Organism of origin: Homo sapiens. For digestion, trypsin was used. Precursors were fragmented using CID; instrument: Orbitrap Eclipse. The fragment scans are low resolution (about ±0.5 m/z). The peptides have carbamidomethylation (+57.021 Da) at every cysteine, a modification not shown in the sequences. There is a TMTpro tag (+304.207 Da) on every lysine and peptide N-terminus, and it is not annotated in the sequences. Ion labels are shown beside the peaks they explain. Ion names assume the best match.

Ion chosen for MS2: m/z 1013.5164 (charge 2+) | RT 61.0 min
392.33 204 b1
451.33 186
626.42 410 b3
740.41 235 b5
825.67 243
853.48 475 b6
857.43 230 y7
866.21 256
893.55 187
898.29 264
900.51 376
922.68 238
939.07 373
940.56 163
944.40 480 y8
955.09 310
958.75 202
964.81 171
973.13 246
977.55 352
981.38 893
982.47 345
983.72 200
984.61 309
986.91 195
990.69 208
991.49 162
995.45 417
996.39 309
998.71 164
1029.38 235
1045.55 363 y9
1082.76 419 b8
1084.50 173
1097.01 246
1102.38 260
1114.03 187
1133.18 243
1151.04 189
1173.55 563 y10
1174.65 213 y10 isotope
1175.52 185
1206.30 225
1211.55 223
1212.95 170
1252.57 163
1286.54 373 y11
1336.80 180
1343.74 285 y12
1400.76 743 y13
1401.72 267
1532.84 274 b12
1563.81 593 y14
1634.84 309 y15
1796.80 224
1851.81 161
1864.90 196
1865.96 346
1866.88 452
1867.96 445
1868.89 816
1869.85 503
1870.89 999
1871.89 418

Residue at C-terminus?
Arginine, symbol R.

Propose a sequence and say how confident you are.
#1 SAYGGLQTSSYLMSTR (0.99)